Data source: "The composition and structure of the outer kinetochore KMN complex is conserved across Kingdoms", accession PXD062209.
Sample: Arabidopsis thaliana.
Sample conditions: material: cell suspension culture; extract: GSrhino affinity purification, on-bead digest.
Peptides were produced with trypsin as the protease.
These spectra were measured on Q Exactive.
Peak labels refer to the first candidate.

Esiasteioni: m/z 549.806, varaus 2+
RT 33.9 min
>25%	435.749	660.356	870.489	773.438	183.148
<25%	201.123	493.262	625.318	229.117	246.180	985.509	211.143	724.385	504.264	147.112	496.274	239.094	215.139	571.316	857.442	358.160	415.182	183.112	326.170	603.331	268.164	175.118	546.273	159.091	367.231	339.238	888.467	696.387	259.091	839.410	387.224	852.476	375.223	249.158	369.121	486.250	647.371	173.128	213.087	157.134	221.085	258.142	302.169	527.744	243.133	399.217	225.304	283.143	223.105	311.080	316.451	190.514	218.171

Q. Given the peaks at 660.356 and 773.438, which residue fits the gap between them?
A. The observed gap, 113.082, agrees with the residue mass of leucine or isoleucine (L/I), 113.084.

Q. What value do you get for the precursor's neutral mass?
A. Evaluating 2 × (m/z − 1.00728) gives 1097.597 Da.

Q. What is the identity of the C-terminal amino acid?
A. Lysine, K.

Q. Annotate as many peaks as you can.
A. y1 +K at 147.112, y2 +V at 246.180, y3 +E at 375.223, y4 +E at 504.264, y5 +V at 603.331, y5++ at 302.169, y6 +G at 660.356, y7 +L at 773.438, y7++ at 387.224, y8 +P at 870.489, y8++ at 435.749, y9 +D at 985.509, y9++ at 493.262, b2 +ID at 229.117, b3 +P at 326.170, b5 +LG at 496.274, b7 +VE at 724.385, y4-H2O at 486.250, y8-H2O at 852.476, a2 at 201.123, a7 at 696.387, internal PL-CO at 183.148, internal PL at 211.143, internal DP at 213.087, internal EE at 259.091, internal PLG at 268.164, internal VEE at 358.160, internal PLGV at 367.231, internal GVEE at 415.182, internal PLGVEE at 625.318

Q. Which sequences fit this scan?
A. IDPLGVEEVK
Chance of being right: 0.99
Alternative assignments: nothing close

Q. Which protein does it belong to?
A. Ribosomal protein L1p/L10e family (C24_LOCUS10609, A0A5S9X6F2), residues 249 to 258 (other genes whose proteins hold it: 3).

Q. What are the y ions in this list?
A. y1, y2, y3, y4, y5, y6, y7, y8 and y9.

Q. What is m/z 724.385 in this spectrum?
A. For m/z 724.385, the assignment is b7: the first 7 residues (IDPLGVE), charge 1+.